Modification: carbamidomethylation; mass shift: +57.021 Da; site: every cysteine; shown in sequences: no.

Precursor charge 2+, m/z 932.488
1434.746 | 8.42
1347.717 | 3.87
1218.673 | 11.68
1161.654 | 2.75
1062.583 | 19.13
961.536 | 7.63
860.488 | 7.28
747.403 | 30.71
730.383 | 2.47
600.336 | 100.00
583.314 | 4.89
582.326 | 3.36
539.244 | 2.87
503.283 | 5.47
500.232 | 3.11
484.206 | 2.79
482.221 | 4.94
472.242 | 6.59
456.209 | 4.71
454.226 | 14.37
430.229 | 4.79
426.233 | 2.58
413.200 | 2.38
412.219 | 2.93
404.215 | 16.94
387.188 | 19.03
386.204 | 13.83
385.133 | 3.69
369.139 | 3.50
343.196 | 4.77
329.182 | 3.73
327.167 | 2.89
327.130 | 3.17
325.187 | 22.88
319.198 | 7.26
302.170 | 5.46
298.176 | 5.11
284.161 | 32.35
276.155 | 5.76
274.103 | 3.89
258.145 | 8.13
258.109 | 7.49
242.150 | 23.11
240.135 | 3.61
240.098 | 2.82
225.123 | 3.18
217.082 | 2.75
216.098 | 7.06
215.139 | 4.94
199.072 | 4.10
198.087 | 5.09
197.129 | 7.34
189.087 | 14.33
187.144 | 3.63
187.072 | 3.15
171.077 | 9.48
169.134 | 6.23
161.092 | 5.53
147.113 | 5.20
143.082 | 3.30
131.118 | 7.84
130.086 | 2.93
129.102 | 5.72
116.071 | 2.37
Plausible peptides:
1. STLQSEGVTTLFPVQEK, 99%
Modified residues: none
Formula: C82H134N20O29
Monoisotopic mass: 1862.9626 Da
Intensity explained: 85%
Bond coverage: 15 of 16
Peaks accounted for:
m/z 147.113: y1
m/z 276.155: y2
m/z 404.215: y3
m/z 503.283: y4
m/z 600.336: y5
m/z 747.403: y6
m/z 860.488: y7
m/z 961.536: y8
m/z 1062.583: y9
m/z 1161.654: y10
m/z 1218.673: y11
m/z 1347.717: y12
m/z 1434.746: y13
m/z 189.087: b2
m/z 302.170: b3
m/z 430.229: b4
m/z 129.102: y1-H2O
m/z 130.086: y1-NH3
m/z 258.145: y2-H2O
m/z 386.204: y3-H2O
m/z 387.188: y3-NH3
m/z 582.326: y5-H2O
m/z 583.314: y5-NH3
m/z 730.383: y6-NH3
m/z 171.077: b2-H2O
m/z 284.161: b3-H2O
m/z 412.219: b4-H2O
m/z 413.200: b4-NH3
m/z 500.232: b5-NH3
m/z 161.092: a2
m/z 169.134: internal PV-CO
m/z 187.072: internal EG
m/z 187.144: internal TL-CO
m/z 197.129: internal PV
m/z 198.087: internal QS-H2O
m/z 199.072: internal SE-H2O
m/z 215.139: internal TL
m/z 216.098: internal QS
m/z 217.082: internal SE
m/z 240.098: internal QE-H2O
m/z 242.150: internal LQ
m/z 258.109: internal QE
m/z 274.103: internal SEG
m/z 325.187: internal PVQ
m/z 329.182: internal LQS
m/z 343.196: internal TLQ

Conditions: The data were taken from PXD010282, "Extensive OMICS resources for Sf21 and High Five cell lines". The study covers Spodoptera frugiperda and Trichoplusia ni. Digested with trypsin. The peak lists were processed by MaxQuant, which moves fragments of known charge to their 1+ m/z.